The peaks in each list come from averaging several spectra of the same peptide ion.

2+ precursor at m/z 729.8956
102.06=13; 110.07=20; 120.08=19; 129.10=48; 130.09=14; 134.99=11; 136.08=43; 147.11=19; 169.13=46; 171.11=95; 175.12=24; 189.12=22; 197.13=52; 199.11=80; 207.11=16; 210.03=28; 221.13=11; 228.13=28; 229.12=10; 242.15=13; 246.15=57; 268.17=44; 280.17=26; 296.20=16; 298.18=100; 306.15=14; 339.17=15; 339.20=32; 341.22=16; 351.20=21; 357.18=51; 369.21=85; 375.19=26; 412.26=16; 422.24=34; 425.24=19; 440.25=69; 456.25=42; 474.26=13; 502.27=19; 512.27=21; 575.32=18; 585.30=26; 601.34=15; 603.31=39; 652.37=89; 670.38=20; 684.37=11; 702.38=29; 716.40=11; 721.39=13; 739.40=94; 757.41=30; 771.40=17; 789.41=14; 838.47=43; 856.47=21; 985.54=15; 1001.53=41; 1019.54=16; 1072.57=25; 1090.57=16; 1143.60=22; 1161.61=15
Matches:
  TPVAAYVSPVVEGK[Acetyl] | 0.99
Chemical formula: C67H107N15O21 | Calculated mass: 1457.7766 Da | Bonds covered: 11 of 13 | Stretches of unproven order: T1-P2, P9-V10
Peak identities:
298.18	b(3)
171.11	a(2)
739.40	y(7)-H2O
652.37	y(6)-H2O
369.21	b(4)
199.11	b(2)
440.25	b(5)
246.15	y(2)
197.13	PV internal
357.18	y(3)-H2O
169.13	PV-CO internal
268.17	PVA internal
838.47	y(8)-H2O
136.08	Y immonium
456.25	y(4)-H2O
1001.53	y(9)-H2O
603.31	b(6)
422.24	b(5)-H2O
339.20	PVAA internal
757.41	y(7)
702.38	b(7)
228.13	y(2)-H2O
585.30	b(6)-H2O
280.17	b(3)-H2O
375.19	y(3)
1072.57	y(10)-H2O
1143.60	y(11)-H2O
189.12	y(1)
856.47	y(8)
351.20	b(4)-H2O
670.38	y(6)
502.27	PVAAY internal
425.24	PVVE internal
575.32	a(6)
771.40	b(8)-H2O
412.26	a(5)
1090.57	y(10)
341.22	a(4)
1019.54	y(9)
296.20	PVV internal
1161.61	y(11)
601.34	PVAAYV internal
985.54	b(10)
789.41	b(8)
306.15	AAY internal
721.39	prec-NH3(2+)
102.06	E immonium
242.15	VAA internal
474.26	y(4)
684.37	b(7)-H2O
229.12	y(2)-NH3

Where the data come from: In terms of species, the sample is from Escherichia coli. The fragments were produced by HCD.